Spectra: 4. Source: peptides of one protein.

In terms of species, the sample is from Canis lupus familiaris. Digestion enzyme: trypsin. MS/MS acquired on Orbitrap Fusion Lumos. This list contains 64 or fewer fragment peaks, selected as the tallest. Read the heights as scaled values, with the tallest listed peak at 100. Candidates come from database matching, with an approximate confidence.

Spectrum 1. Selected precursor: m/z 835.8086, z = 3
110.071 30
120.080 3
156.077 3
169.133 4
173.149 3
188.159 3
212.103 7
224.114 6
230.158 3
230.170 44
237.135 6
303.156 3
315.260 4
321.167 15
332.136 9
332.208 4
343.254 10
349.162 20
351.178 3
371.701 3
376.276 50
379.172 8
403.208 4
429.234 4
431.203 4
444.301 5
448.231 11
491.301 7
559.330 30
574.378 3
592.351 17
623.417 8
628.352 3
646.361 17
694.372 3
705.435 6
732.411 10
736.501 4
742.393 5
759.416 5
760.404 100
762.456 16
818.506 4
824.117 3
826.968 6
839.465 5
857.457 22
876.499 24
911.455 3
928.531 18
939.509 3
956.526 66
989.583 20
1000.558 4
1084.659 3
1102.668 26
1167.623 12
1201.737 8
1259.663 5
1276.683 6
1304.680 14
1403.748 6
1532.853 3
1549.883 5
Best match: [TMT6plex]-ITDSNPVPNHVLLNGLTDK[TMT6plex] (very strong, 99%)
Explained peaks: 376.28 -> y1, 491.30 -> y2, 592.35 -> y3, 705.44 -> y4, 762.46 -> y5, 876.50 -> y6, 989.58 -> y7, 1102.67 -> y8, 1201.74 -> y9, 1549.88 -> y12, 343.25 -> b1, 444.30 -> b2, 559.33 -> b3, 646.36 -> b4, 760.40 -> b5, 857.46 -> b6, 956.53 -> b7, 1167.62 -> b9, 1304.68 -> b10, 1403.75 -> b11, 1084.66 -> y8-H2O, 1532.85 -> y12-NH3, 628.35 -> b4-H2O, 742.39 -> b5-H2O, 315.26 -> a1, 732.41 -> a5, 928.53 -> a7, 1276.68 -> a10, 212.10 -> int. NP, 237.14 -> int. HV, 349.16 -> int. PNH, 351.18 -> int. NHV, 448.23 -> int. VPNH, 110.07 -> imm. H, 230.17 -> tag ion

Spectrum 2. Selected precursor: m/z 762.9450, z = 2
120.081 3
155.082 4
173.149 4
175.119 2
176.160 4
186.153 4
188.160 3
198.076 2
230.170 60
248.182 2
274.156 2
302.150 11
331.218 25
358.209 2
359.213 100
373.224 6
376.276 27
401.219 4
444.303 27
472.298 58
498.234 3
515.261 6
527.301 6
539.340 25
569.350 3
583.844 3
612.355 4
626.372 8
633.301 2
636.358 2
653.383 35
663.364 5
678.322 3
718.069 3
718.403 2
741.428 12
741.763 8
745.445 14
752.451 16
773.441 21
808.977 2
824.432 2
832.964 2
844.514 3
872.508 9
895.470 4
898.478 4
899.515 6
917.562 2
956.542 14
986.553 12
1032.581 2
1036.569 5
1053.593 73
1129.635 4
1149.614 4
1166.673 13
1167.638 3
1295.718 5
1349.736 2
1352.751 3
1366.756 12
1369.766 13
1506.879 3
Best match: [TMT6plex]-ELPGFVNYK[TMT6plex] (very strong, 99%)
Explained peaks: 376.28 -> y1, 539.34 -> y2, 653.38 -> y3, 752.45 -> y4, 899.52 -> y5, 956.54 -> y6, 1053.59 -> y7, 527.30 -> y7++, 1166.67 -> y8, 583.84 -> y8++, 359.21 -> b1, 472.30 -> b2, 569.35 -> b3, 626.37 -> b4, 773.44 -> b5, 872.51 -> b6, 986.55 -> b7, 1149.61 -> b8, 636.36 -> y3-NH3, 1036.57 -> y7-NH3, 331.22 -> a1, 444.30 -> a2, 745.45 -> a5, 844.51 -> a6, 155.08 -> int. PG, 302.15 -> int. PGF, 401.22 -> int. PGFV, 515.26 -> int. PGFVN, 678.32 -> int. PGFVNY, 120.08 -> imm. F, 230.17 -> tag ion

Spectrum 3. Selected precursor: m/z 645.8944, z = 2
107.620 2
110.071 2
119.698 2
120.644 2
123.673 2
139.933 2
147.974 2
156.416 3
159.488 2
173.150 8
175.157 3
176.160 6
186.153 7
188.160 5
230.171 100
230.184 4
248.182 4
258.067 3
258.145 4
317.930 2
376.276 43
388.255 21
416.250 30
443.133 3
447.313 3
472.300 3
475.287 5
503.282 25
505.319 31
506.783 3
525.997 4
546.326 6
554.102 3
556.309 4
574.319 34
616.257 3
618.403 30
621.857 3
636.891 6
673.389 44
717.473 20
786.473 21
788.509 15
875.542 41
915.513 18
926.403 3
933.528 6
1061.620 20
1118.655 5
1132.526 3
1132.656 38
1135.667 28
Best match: [TMT6plex]-WSAVIEK[TMT6plex] (very strong, 99%)
Explained peaks: 376.28 -> y1, 505.32 -> y2, 618.40 -> y3, 717.47 -> y4, 788.51 -> y5, 875.54 -> y6, 416.25 -> b1, 503.28 -> b2, 574.32 -> b3, 673.39 -> b4, 786.47 -> b5, 915.51 -> b6, 556.31 -> b3-H2O, 388.26 -> a1, 475.29 -> a2, 546.33 -> a3, 636.89 -> p-H2O++, 258.15 -> int. SAV, 230.17 -> tag ion

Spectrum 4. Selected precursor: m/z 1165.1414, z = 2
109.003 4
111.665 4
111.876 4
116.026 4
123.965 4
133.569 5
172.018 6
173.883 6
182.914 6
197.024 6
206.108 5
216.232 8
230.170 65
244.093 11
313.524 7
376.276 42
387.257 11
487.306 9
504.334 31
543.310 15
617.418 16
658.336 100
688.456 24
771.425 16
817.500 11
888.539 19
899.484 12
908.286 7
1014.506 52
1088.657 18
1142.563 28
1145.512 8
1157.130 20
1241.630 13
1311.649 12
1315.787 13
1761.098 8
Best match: [TMT6plex]-GQQDIQDQVSLAEALQK[TMT6plex] (very strong, 99%)
Explained peaks: 376.28 -> y1, 504.33 -> y2, 617.42 -> y3, 688.46 -> y4, 817.50 -> y5, 888.54 -> y6, 1088.66 -> y8, 1315.79 -> y10, 543.31 -> b3, 658.34 -> b4, 771.43 -> b5, 899.48 -> b6, 1014.51 -> b7, 1142.56 -> b8, 1241.63 -> b9, 487.31 -> y2-NH3, 1311.65 -> b10-NH3, 387.26 -> a2, 244.09 -> int. QD, 230.17 -> tag ion

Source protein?
Interferon-induced GTP-binding protein Mx1 (MX1, Q9N0Y3).

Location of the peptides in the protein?
ITDSNPVPNHVLLNGLTDK (8-26), GQQDIQDQVSLAEALQK (278-294), WSAVIEK (410-416), ELPGFVNYK (440-448).

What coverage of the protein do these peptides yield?
52 out of 657 residues (8%).